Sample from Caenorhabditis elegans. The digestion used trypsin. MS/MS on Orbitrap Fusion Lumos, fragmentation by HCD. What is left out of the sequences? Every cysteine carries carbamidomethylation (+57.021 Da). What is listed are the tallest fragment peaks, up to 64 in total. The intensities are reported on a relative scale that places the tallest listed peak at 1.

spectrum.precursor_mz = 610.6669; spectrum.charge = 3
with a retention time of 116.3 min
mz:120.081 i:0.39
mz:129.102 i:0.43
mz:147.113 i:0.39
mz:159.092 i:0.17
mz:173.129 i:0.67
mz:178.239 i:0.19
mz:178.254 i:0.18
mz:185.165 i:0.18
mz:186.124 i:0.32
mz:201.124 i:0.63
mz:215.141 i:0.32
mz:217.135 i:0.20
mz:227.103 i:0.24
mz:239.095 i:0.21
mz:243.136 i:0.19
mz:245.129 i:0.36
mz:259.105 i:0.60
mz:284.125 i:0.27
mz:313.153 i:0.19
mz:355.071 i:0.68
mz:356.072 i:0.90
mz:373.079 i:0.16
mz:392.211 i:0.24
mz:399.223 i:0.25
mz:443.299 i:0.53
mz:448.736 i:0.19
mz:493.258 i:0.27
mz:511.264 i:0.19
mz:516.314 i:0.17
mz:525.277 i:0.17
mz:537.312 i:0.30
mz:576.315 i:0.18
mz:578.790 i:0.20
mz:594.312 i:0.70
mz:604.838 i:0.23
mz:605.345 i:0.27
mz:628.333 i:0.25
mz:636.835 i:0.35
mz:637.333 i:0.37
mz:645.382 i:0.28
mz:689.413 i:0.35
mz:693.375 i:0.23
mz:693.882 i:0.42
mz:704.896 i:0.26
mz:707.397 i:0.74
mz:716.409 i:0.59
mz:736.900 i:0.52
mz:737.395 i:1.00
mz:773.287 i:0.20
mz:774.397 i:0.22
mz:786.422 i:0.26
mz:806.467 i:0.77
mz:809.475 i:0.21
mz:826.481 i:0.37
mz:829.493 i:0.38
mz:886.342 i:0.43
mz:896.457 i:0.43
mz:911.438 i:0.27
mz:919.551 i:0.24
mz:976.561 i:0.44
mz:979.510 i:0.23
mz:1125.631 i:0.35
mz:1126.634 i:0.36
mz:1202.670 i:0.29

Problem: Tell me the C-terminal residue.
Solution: Lysine (K).

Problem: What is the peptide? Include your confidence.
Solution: TVVDVNPGEIVITTTGSK, 99%

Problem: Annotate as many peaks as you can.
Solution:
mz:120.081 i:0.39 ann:?
mz:129.102 i:0.43 ann:y_1-H2O
mz:147.113 i:0.39 ann:y_1
mz:159.092 i:0.17 ann:?
mz:173.129 i:0.67 ann:a_2
mz:178.239 i:0.19 ann:?
mz:178.254 i:0.18 ann:?
mz:185.165 i:0.18 ann:?
mz:186.124 i:0.32 ann:?
mz:201.124 i:0.63 ann:b_2
mz:215.141 i:0.32 ann:?
mz:217.135 i:0.20 ann:?
mz:227.103 i:0.24 ann:?
mz:239.095 i:0.21 ann:?
mz:243.136 i:0.19 ann:?
mz:245.129 i:0.36 ann:?
mz:259.105 i:0.60 ann:?
mz:284.125 i:0.27 ann:internal PGE
mz:313.153 i:0.19 ann:?
mz:355.071 i:0.68 ann:?
mz:356.072 i:0.90 ann:?
mz:373.079 i:0.16 ann:?
mz:392.211 i:0.24 ann:y_4
mz:399.223 i:0.25 ann:internal GEIV
mz:443.299 i:0.53 ann:?
mz:448.736 i:0.19 ann:?
mz:493.258 i:0.27 ann:y_5
mz:511.264 i:0.19 ann:?
mz:516.314 i:0.17 ann:?
mz:525.277 i:0.17 ann:?
mz:537.312 i:0.30 ann:?
mz:576.315 i:0.18 ann:?
mz:578.790 i:0.20 ann:?
mz:594.312 i:0.70 ann:y_6
mz:604.838 i:0.23 ann:?
mz:605.345 i:0.27 ann:?
mz:628.333 i:0.25 ann:b_6
mz:636.835 i:0.35 ann:?
mz:637.333 i:0.37 ann:?
mz:645.382 i:0.28 ann:?
mz:689.413 i:0.35 ann:?
mz:693.375 i:0.23 ann:?
mz:693.882 i:0.42 ann:?
mz:704.896 i:0.26 ann:?
mz:707.397 i:0.74 ann:y_7
mz:716.409 i:0.59 ann:?
mz:736.900 i:0.52 ann:?
mz:737.395 i:1.00 ann:?
mz:773.287 i:0.20 ann:?
mz:774.397 i:0.22 ann:?
mz:786.422 i:0.26 ann:?
mz:806.467 i:0.77 ann:y_8
mz:809.475 i:0.21 ann:?
mz:826.481 i:0.37 ann:?
mz:829.493 i:0.38 ann:?
mz:886.342 i:0.43 ann:?
mz:896.457 i:0.43 ann:?
mz:911.438 i:0.27 ann:?
mz:919.551 i:0.24 ann:y_9
mz:976.561 i:0.44 ann:?
mz:979.510 i:0.23 ann:?
mz:1125.631 i:0.35 ann:?
mz:1126.634 i:0.36 ann:?
mz:1202.670 i:0.29 ann:y_12

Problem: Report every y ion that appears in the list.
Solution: y1, y4, y5, y6, y7, y8, y9 and y12.

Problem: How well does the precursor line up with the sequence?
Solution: Referenced to the computed m/z of 610.6667, the error is +0.4 ppm.

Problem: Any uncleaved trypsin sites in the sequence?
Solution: No missed sites.